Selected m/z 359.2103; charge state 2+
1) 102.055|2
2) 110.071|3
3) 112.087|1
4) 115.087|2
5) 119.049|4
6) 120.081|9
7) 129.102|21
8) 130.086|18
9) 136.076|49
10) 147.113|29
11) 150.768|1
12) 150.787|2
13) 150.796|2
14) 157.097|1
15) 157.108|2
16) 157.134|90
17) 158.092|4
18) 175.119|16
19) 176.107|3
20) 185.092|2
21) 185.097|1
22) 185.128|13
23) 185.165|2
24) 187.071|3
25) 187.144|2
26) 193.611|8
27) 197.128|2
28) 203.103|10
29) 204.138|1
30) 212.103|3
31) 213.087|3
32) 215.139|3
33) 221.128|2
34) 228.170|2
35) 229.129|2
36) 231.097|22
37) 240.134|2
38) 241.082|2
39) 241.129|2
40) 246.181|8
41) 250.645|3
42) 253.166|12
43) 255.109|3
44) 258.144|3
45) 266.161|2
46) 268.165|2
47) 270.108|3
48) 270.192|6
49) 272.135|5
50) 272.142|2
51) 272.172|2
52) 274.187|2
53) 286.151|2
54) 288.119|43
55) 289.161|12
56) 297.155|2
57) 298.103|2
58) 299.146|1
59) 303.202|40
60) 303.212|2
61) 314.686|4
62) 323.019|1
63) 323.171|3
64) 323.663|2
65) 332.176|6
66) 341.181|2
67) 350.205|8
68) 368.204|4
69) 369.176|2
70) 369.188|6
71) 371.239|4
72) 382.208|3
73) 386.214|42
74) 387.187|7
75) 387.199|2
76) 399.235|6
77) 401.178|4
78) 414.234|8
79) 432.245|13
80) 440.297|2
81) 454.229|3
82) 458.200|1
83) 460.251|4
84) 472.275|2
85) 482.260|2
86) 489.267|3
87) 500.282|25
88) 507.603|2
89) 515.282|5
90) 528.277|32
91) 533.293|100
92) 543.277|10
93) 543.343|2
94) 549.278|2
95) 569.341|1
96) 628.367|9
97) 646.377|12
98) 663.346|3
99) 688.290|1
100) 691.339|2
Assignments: y1 +K at 147.113 | y2 +V at 246.181 | y3 +G at 303.202 | y4 +E at 432.245 | y5 +T at 533.293 | y6 +L at 646.377 | b2 +AL at 185.128 | y1-18 at 129.102 | y1-17 at 130.086 | y2-18 at 228.170 | y4-18 at 414.234 | y5-18 at 515.282 | y5-18^2 at 258.144 | y6-18 at 628.367 | y6-18^2 at 314.686 | b3-18 at 268.165 | b5-18 at 454.229 | a2 at 157.134 | p-18^2 at 350.205 | GV internal at 157.097 | EG internal at 187.071 | LT-28 internal at 187.144 | LT-18 internal at 197.128 | TE-28 internal at 203.103 | TE-18 internal at 213.087 | LT internal at 215.139 | TE internal at 231.097 | TEG-18 internal at 270.108 | TEG internal at 288.119 | TEGV internal at 387.187 | immonium E at 102.055
Hits:
1. ALTEGVK [confident, 99%]
PTMs: none
Explained intensity: 57%
Backbone bonds with an ion: 6 of 6
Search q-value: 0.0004
Stretches of unproven order: none

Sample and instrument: Taxonomy: Chlamydomonas reinhardtii. Soluble mating secretome separated by SDS-PAGE, gel slices in-gel digested with trypsin; nanoUPLC C18 reversed-phase, 3-35% acetonitrile gradient, Orbitrap Fusion DDA; Mascot search. Sample conditions: material: soluble secretome of mating gametes; extract: SDS-PAGE gel slice, tryptic digest. The peptides result from digestion with trypsin. The spectra were recorded on Orbitrap Fusion.